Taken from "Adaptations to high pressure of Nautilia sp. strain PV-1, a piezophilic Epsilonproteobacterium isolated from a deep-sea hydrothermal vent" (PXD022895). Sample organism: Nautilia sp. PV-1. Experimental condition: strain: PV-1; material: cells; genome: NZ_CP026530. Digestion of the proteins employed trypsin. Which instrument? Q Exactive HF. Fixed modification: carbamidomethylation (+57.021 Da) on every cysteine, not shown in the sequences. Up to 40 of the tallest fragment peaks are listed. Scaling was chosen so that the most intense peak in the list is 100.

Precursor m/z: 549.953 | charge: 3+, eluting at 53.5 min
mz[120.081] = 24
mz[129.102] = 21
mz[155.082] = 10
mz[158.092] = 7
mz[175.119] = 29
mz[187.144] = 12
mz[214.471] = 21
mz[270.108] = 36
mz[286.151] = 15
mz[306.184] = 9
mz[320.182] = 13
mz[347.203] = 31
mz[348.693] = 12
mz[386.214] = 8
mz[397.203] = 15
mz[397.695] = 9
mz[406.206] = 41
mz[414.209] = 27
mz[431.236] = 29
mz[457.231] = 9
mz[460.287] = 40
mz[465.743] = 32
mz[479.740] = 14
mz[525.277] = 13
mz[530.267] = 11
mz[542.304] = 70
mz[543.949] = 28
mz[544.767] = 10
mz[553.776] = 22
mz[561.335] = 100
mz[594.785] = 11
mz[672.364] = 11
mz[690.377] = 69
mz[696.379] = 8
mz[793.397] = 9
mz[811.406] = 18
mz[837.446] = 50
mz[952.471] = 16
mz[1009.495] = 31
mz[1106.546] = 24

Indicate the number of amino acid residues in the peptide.
Residue count: 14.

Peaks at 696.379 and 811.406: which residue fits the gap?
Gap 115.027: aspartate (D), residue mass 115.027.

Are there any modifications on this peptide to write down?
No.

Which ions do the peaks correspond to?
175.119: y1 +R
347.203: y3 +TA
460.287: y4 +L
561.335: y5 +T
690.377: y6 +E
837.446: y7 +F
952.471: y8 +D
1009.495: y9 +G
1106.546: y10 +P
553.776: y10++
286.151: b2 +RE
414.209: b3 +Q
542.304: b4 +K
320.182: b5++ +P
696.379: b6 +G
348.693: b6++
811.406: b7 +D
406.206: b7++
479.740: b8++ +F
594.785: b10++ +ET
158.092: y1-NH3
672.364: y6-H2O
544.767: y10-H2O++
525.277: b4-NH3
793.397: b7-H2O
397.203: b7-H2O++
397.695: b7-NH3++
386.214: a3
543.949: precursor-H2O+++
155.082: int. PG
270.108: int. PGD
120.081: imm F

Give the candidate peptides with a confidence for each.
REQKPGDFETLTAR
Certainty: 99%
Runners-up: nothing close

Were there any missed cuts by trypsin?
1; cleavage was missed after R1.